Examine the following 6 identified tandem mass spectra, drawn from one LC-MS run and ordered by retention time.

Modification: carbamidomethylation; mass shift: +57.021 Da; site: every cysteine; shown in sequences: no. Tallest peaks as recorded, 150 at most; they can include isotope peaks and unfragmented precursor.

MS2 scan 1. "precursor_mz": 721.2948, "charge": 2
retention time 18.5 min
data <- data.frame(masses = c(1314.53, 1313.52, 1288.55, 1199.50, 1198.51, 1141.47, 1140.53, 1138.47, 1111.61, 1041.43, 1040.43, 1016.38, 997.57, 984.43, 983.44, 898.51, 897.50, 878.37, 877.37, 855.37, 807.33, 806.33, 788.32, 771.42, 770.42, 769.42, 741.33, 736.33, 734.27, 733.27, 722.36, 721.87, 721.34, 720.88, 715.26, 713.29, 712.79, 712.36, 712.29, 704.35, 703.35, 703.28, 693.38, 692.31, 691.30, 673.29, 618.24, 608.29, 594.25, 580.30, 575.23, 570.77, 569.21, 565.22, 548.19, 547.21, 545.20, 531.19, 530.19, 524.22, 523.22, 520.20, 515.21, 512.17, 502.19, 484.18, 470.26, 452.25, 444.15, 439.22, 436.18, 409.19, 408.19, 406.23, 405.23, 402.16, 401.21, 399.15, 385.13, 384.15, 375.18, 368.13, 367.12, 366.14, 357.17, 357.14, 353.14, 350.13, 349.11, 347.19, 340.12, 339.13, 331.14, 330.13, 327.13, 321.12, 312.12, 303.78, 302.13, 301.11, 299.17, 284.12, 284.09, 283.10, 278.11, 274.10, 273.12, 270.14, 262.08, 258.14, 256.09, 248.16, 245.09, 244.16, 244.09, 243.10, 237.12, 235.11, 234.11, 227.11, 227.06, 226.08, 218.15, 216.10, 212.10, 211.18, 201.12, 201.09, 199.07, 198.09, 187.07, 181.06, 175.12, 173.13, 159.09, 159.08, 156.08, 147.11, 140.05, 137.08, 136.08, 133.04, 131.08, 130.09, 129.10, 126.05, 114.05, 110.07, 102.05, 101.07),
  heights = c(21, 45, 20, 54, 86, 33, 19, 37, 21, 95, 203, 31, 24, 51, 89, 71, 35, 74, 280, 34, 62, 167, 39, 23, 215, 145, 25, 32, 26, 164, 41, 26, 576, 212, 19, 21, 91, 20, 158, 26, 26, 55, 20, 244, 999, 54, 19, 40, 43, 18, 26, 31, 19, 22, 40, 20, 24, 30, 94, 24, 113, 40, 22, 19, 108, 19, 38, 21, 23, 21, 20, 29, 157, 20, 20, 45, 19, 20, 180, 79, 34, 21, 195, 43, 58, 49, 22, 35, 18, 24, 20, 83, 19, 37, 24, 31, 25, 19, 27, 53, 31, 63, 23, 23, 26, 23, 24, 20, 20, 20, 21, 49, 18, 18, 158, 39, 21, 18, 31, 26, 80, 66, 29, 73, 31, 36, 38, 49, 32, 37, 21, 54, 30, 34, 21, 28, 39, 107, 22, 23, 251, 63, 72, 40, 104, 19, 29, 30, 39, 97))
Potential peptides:
1. QDGTYADPADCTK [99%]
Mods: only the fixed ones
Peak labels:
y6: 691.30
y8: 877.37
Y immonium: 136.08
y6 isotope: 692.31
y9: 1040.43
b4-NH3: 385.13
y7: 806.33
b7-H2O: 733.27
p-H2O++: 712.29
b2: 244.09
y3: 408.19
y4: 523.22
y1: 147.11
y1-H2O: 129.10
a1: 101.07
y9 isotope: 1041.43
p-H2O++ isotope: 712.79
y11: 1198.51
b2-NH3: 227.06
b4-H2O: 384.15
y8 isotope: 878.37
a2: 216.10
int. GT-CO: 131.08
b2-H2O: 226.08
C(cam) immonium: 133.04
int. ADP: 284.12
y7 isotope: 807.33
y6-H2O: 673.29
b3: 301.11
y2: 248.16
b4: 402.16
y12: 1313.52
y5: 594.25
b5-NH3: 548.19
y1-NH3: 130.09
y7-H2O: 788.32
int. YAD: 350.13
y10: 1141.47
b10-H2O: 1016.38
y3 isotope: 409.19
int. GT: 159.08
b7-H2O isotope: 734.27
y4 isotope: 524.22
int. PADCT: 545.20
a3: 273.12
b3-NH3: 284.09
b3-H2O: 283.10
int. PADC: 444.15
Y immonium isotope: 137.08
int. DGT: 274.10
b5: 565.22
p-H2O++ 2nd isotope: 713.29
y12 isotope: 1314.53
int. AD: 187.07
int. DGT-H2O: 256.09
b5-H2O: 547.21
int. DPAD: 399.15
int. CT: 262.08
b6-H2O: 618.24
int. YA: 235.11
b2 isotope: 245.09

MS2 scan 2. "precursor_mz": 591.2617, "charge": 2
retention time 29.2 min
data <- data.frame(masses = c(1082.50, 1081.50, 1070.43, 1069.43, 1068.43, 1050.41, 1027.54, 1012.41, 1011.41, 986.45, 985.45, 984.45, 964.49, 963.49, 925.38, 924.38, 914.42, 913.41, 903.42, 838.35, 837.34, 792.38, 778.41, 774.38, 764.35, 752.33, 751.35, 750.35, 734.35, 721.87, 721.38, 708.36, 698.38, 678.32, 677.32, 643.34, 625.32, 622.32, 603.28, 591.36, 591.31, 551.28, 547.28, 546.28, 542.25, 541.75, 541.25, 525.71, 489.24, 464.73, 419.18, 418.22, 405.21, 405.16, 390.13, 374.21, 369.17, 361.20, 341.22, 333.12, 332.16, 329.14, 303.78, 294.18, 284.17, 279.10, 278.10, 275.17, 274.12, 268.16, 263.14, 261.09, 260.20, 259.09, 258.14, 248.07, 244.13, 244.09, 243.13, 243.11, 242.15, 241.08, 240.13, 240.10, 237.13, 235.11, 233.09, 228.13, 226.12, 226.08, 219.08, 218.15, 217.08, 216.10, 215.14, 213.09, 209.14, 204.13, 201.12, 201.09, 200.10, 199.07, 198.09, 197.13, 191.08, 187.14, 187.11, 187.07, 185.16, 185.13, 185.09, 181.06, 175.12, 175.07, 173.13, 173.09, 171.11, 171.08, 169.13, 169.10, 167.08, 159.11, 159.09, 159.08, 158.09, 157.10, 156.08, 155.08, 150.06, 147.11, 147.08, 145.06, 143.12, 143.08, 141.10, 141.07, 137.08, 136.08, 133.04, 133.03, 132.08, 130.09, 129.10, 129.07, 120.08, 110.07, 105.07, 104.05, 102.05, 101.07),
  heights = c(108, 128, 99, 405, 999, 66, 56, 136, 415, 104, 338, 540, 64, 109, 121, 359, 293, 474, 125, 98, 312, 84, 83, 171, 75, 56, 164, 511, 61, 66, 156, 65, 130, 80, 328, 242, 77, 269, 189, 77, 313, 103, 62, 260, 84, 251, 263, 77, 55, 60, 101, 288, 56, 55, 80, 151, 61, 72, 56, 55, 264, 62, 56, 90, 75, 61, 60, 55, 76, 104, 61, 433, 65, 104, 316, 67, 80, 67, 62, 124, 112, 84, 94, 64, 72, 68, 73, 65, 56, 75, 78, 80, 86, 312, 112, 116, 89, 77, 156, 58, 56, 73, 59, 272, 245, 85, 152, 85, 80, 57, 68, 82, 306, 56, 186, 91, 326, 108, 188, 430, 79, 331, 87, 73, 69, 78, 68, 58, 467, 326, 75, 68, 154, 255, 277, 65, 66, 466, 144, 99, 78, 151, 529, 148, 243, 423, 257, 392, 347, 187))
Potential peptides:
1. IGSSCMQGWR [99%]
Mods: only the fixed ones
Peak labels:
y9: 1068.43
y8: 1011.41
y9 isotope: 1069.43
M immonium: 104.05
y7: 924.38
y5: 677.32
b2: 171.11
b3: 258.14
y6: 837.34
y1: 175.12
y3: 418.22
y4: 546.28
Q immonium: 101.07
a2: 143.12
C(cam) immonium: 133.04
y8 isotope: 1012.41
y7 isotope: 925.38
y6++: 419.18
y9 2nd isotope: 1070.43
y6 isotope: 838.35
b3-H2O: 240.13
W immonium: 159.09
y5 isotope: 678.32
y9-H2O++: 525.71
y2: 361.20
y1-NH3: 158.09
y9-H2O: 1050.41
y4 isotope: 547.28

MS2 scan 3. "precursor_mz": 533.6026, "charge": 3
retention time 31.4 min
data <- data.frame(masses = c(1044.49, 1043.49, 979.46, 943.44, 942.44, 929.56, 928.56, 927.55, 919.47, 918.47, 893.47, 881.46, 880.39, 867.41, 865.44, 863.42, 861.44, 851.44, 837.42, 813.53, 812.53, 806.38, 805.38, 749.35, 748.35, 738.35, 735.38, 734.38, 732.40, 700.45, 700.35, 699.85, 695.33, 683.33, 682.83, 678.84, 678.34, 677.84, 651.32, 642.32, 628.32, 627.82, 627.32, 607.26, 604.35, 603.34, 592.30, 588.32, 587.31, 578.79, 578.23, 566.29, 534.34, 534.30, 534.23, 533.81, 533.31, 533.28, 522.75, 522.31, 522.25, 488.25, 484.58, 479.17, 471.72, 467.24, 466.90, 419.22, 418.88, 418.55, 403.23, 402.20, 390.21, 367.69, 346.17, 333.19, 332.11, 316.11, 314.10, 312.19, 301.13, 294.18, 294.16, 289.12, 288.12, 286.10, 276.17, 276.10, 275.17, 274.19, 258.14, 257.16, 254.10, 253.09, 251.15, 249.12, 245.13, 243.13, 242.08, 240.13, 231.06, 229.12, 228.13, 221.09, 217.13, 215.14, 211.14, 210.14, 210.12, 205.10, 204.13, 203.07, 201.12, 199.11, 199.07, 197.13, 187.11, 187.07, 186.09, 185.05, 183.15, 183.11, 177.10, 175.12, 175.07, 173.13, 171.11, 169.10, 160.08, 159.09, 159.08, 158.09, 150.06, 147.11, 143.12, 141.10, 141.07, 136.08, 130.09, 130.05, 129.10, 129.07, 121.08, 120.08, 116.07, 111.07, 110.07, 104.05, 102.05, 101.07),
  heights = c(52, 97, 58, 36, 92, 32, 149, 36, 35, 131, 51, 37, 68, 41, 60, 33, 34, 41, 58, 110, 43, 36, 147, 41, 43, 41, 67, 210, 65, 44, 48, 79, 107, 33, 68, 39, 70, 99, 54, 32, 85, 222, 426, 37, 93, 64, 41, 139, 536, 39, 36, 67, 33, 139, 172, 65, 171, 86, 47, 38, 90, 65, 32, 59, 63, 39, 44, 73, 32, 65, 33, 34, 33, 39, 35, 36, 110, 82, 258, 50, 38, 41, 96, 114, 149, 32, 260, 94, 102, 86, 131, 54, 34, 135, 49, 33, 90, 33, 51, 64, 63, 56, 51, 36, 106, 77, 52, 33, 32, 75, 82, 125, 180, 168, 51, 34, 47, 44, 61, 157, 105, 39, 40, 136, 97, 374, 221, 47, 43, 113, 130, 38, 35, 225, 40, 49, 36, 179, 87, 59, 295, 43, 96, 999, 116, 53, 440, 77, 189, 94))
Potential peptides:
1. FPTPITHGENMVQK [99%]
Mods: none
Peak labels:
F immonium: 120.08
H immonium: 110.07
y11++: 627.32
y1-H2O: 129.10
y1: 147.11
y11++ isotope: 627.82
E immonium: 102.05
y7: 805.38
y2-NH3: 258.14
a2: 217.13
y2: 275.17
y12++: 677.84
y9: 1043.49
F immonium isotope: 121.08
Q immonium: 101.07
y8: 942.44
y9++: 522.25
b2: 245.13
y1-NH3: 130.09
y11++ 2nd isotope: 628.32
M immonium: 104.05
y12++ isotope: 678.34
y4-NH3: 488.25
y11+++: 418.55
y8++: 471.72
y2-H2O: 257.16
H immonium isotope: 111.07
y9 isotope: 1044.49
int. TPI: 312.19
y9++ isotope: 522.75
int. TPI-H2O: 294.18
b8: 851.44
y12++ 2nd isotope: 678.84
y10++: 578.79
y8 isotope: 943.44
y7 isotope: 806.38
b3: 346.17
y13+++: 484.58
y11+++ isotope: 418.88

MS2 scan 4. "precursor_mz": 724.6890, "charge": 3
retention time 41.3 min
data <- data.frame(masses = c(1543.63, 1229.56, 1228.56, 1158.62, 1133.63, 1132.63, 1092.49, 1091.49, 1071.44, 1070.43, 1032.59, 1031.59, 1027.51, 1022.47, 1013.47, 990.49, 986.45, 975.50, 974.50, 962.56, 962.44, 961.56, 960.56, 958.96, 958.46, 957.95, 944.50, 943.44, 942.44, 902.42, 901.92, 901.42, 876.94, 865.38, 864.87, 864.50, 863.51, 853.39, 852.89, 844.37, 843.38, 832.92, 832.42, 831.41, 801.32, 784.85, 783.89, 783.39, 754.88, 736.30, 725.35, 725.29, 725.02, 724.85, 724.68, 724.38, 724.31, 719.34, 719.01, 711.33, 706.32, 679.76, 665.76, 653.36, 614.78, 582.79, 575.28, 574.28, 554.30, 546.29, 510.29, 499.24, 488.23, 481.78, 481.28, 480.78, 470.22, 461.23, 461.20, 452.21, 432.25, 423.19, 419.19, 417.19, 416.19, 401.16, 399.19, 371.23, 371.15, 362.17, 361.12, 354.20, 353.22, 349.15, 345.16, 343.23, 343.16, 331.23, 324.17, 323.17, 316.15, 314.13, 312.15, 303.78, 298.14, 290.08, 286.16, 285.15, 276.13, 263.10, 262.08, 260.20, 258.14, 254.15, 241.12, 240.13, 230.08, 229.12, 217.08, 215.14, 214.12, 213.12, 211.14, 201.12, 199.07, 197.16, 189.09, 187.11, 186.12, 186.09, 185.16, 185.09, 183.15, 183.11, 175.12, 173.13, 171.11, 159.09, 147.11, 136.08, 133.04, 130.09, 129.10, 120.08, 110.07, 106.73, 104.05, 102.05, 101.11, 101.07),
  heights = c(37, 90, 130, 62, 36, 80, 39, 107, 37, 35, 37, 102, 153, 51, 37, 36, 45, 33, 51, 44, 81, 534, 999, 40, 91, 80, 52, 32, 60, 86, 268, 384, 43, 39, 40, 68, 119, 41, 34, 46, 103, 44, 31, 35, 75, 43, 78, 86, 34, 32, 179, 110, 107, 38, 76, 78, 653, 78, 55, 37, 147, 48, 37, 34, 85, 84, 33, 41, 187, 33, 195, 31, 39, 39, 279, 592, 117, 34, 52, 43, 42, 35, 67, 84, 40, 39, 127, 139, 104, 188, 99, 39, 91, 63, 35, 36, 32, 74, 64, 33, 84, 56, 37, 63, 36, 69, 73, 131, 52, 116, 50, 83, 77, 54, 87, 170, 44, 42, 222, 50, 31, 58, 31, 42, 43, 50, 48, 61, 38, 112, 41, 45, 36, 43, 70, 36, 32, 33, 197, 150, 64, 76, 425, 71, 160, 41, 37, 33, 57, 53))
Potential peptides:
1. KEIPSEFLHEDDQCIAIK [99%]
Mods: only the fixed ones
Peak labels:
y1-H2O: 129.10
y15++: 901.42
y15++ isotope: 901.92
y1: 147.11
b2-H2O: 240.13
H immonium: 110.07
b3: 371.23
y10: 1228.56
y9: 1091.49
y16++ isotope: 958.46
b3-H2O: 353.22
y10 isotope: 1229.56
b2-NH3: 241.12
y15++ 2nd isotope: 902.42
y10++: 614.78
y2: 260.20
y8: 962.44
y16++: 957.95
p-NH3+++ isotope: 719.34
b2: 258.14
y1-NH3: 130.09
y3: 331.23
F immonium: 120.08
C(cam) immonium: 133.04
a1: 101.11
int. PSE: 314.13
p-NH3+++: 719.01
Q immonium: 101.07
int. PSEF: 461.20
b8: 944.50
y17++: 1022.47
y14-NH3++: 844.37
b13++: 784.85
y14++ isotope: 853.39
int. PSEFL: 574.28
y16++ 2nd isotope: 958.96
b14++: 864.87
b14++ isotope: 865.38
b3-NH3: 354.20
y9 isotope: 1092.49
b17++: 1013.47
a3: 343.23
int. CIA: 345.16
b7: 831.41
y14++: 852.89
E immonium: 102.05
b7 isotope: 832.42

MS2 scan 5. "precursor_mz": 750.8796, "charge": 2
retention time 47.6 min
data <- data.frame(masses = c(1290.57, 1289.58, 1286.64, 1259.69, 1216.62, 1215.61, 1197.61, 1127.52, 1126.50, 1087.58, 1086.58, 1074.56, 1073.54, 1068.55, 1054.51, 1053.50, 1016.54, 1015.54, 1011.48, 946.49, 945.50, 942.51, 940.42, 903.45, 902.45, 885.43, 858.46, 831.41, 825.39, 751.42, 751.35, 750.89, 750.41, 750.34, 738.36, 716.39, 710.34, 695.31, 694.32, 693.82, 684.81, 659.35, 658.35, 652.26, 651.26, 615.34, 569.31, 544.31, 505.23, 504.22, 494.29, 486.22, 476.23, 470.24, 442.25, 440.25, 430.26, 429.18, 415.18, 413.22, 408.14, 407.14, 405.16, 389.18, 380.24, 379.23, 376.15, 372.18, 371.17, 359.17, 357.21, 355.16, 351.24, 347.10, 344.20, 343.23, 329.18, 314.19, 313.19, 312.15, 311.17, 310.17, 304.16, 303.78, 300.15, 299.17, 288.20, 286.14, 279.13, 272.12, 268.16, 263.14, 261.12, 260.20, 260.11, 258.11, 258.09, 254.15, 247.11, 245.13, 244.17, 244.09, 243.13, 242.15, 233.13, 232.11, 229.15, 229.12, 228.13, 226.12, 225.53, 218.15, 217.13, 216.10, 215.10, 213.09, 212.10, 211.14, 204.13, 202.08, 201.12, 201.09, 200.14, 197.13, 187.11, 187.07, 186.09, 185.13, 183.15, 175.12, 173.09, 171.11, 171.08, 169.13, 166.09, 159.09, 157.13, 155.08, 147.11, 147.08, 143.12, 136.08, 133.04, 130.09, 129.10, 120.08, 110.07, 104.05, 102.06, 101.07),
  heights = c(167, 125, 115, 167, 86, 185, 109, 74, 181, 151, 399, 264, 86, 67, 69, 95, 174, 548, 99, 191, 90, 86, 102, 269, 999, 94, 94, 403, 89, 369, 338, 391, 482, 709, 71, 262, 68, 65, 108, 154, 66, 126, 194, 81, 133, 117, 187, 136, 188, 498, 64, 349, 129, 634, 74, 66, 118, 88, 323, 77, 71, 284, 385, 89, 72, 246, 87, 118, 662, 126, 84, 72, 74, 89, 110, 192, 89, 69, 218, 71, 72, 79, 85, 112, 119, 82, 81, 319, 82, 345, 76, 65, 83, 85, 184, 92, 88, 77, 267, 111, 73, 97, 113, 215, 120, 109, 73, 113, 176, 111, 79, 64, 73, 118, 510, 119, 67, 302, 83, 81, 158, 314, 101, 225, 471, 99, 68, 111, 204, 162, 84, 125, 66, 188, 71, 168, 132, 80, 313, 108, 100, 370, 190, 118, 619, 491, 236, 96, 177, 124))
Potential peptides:
1. DVAEAIADTANSPVK [99%]
Mods: none
Peak labels:
y9: 902.45
y1-H2O: 129.10
y10: 1015.54
b2: 215.10
a2: 187.11
y8: 831.41
y11: 1086.58
b5: 486.22
int. AEA: 272.12
b4: 415.18
b3: 286.14
y1: 147.11
y9 isotope: 903.45
y7: 716.39
y3: 343.23
y12: 1215.61
E immonium: 102.06
y10 isotope: 1016.54
y11 isotope: 1087.58
y5: 544.31
int. VAE: 300.15
y4: 430.26
y1-NH3: 130.09
y6: 615.34
y12-H2O: 1197.61
y9-NH3: 885.43
y12 isotope: 1216.62
y2-NH3: 229.15

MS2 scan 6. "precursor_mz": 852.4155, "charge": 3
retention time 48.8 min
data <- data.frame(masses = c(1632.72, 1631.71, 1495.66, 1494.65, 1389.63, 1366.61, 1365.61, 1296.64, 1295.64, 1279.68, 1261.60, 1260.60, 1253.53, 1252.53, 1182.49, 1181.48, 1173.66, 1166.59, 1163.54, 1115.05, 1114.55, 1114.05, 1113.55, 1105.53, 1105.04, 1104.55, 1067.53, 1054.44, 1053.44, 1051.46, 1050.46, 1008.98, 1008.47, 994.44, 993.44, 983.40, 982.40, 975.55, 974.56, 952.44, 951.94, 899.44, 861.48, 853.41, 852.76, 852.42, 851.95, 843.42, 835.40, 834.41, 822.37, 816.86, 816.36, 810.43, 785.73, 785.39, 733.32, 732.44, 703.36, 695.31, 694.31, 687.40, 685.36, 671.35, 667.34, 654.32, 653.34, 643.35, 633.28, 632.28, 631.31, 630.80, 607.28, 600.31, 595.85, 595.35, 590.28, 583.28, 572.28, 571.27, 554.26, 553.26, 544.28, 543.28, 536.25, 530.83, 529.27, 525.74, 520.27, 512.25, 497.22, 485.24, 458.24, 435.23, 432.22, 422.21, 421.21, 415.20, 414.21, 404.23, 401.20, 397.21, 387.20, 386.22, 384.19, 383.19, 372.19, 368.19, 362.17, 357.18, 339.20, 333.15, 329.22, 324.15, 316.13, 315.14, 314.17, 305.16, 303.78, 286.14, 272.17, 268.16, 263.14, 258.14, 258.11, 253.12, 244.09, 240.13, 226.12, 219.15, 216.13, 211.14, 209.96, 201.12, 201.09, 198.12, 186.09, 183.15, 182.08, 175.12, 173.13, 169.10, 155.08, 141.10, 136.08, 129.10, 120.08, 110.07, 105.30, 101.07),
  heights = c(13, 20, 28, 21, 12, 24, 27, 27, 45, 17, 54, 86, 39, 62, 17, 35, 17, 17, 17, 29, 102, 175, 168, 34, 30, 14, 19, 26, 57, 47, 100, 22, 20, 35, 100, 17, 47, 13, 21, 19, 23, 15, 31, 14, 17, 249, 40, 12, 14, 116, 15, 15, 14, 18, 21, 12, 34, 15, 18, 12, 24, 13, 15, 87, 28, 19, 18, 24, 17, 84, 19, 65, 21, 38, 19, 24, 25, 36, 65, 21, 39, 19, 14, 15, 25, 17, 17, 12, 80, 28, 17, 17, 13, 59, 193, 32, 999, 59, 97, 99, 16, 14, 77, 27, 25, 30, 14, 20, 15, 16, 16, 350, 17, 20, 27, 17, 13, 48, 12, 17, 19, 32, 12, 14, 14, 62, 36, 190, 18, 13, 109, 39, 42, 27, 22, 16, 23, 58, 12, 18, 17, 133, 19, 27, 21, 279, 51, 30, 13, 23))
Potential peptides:
1. DQLEKPSTPAVEPLGPYTPECAR [90%]
Mods: only the fixed ones
Peak labels:
y8: 993.44
y9: 1050.46
y11: 1260.60
y5: 632.28
y11++: 630.80
y11 isotope: 1261.60
y9 isotope: 1051.46
b12: 1295.64
b2: 244.09
y8 isotope: 994.44
y6: 733.32
b12 isotope: 1296.64
Q immonium: 101.07
Y immonium: 136.08
y11++ isotope: 631.31
b10: 1067.53
y1: 175.12
b11: 1166.59
y8++: 497.22
y10: 1163.54
y5 isotope: 633.28
b3: 357.18
b8: 899.44
y12: 1389.63
y9++: 525.74
Likely co-fragmented peptide: LSKPILTGLHEIAQACQSGDYPR [z=3] - b2 201.12, y2 272.17, b3 329.22, y3 435.23, y5 607.28, y6 694.31, y7 822.37, y8 982.40, y9 1053.44, y11 1252.53, y12 1365.61, y13 1494.65, y14 1631.71

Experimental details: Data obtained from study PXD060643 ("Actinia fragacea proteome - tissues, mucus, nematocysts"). Organism of origin: Actinia fragacea. The sample: extract: SDT buffer protein extract, trypsin digest. Protease used: trypsin. Acquisition: HCD on Q Exactive HF.